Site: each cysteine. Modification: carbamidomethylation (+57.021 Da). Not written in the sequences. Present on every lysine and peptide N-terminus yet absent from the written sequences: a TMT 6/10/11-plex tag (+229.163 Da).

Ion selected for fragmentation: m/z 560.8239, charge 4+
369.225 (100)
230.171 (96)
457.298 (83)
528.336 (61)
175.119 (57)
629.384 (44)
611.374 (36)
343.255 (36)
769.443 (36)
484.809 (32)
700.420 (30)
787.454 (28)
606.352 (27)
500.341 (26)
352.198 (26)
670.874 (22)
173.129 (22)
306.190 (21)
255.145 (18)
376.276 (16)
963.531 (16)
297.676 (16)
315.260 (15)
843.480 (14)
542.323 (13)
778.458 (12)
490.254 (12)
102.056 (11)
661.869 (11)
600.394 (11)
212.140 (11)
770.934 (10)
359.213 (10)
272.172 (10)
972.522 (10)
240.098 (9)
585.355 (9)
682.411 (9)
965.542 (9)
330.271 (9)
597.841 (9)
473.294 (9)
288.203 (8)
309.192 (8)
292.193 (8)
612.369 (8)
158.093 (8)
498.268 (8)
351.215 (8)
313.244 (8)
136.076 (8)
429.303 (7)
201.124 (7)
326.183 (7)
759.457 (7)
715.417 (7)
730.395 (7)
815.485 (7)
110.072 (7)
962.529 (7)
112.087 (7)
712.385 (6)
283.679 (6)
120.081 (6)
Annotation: 175.12: y(1)+ +R, 272.17: y(2)+ +P, 369.23: y(3)+ +P, 498.27: y(4)+ +E, 484.81: y(6)++ +KI, 542.32: y(7)++ +D, 606.35: y(8)++ +Q, 670.87: y(9)++ +E, 770.93: y(11)++ +SL, 343.26: b(1)+ +L, 457.30: b(2)+ +N, 528.34: b(3)+ +A, 629.38: b(4)+ +T, 700.42: b(5)+ +A, 787.45: b(6)+ +S, 158.09: y(1)-NH3+, 255.15: y(2)-NH3+, 351.22: y(3)-H2O+, 352.20: y(3)-NH3+, 597.84: y(8)-NH3++, 661.87: y(9)-H2O++, 611.37: b(4)-H2O+, 682.41: b(5)-H2O+, 769.44: b(6)-H2O+, 315.26: a(1)+, 429.30: a(2)+, 500.34: a(3)+, 759.46: a(6)+, 173.13: SL-CO internal, 201.12: SL internal, 473.29: DK internal, 600.39: KIE internal, 715.42: DKIE internal, 730.40: EQDK internal, 102.06: E immonium, 112.09: R-NH3 immonium, 230.17: tag ion
Sequences that fit:
  LNATASLEQDKIEPPR (99%)
Modifications: only the fixed ones
Chemical formula: C92[13C]8H168N24[15N]2O31
Monoisotopic mass: 2239.2578 Da
Intensity explained: 78%
From protein: Wolframin (Wfs1, P56695)
Protein positions: 27-42
Neutral mass: 2239.266 Da
Order taken from the database: K11-I12

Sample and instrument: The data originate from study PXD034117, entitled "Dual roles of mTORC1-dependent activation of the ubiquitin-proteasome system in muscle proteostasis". Organism(s): Mus musculus. The proteins underwent trypsin digestion. Data were collected on Q Exactive HF.